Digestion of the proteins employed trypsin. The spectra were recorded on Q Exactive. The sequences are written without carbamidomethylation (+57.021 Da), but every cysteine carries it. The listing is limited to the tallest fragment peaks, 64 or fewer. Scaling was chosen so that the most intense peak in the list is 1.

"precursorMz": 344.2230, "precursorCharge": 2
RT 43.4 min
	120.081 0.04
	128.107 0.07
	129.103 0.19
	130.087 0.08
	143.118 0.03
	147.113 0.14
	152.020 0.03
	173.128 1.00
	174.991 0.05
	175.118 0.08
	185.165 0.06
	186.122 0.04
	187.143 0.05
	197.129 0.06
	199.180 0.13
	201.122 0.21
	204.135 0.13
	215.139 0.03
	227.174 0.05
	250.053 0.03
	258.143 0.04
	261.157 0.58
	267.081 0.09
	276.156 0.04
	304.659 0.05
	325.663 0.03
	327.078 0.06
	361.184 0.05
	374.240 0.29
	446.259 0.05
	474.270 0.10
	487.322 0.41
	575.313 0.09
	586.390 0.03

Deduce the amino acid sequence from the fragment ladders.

Precursor m/z 344.2230, charge 2+, neutral mass 686.431 Da.

For the y series, read from the C-terminus and start from water plus a proton (19.018):
y1 147.113: +128.095 = K
y2 204.135: +57.022 = G
y3 261.157: +57.022 = G
y4 374.240: +113.083 = L/I
y5 487.322: +113.082 = L/I
y6 586.390: +99.068 = V
Last y ion to MH+: 101.05 = T

The peptide matched here is TVIIGGK; its mass is calculated as 686.433 Da. The steps do not tell L from I, so the letters chosen there are not shown by the ladders.

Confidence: 0.95
Assigned peaks: y(1)-H2O = 129.103, y(1)-NH3 = 130.087, y(1) = 147.113, a(2) = 173.128, y(2)-H2O = 186.122, II-CO internal = 199.180, b(2) = 201.122, y(2) = 204.135, II internal = 227.174, y(3) = 261.157, y(4) = 374.240, y(5) = 487.322, y(6) = 586.390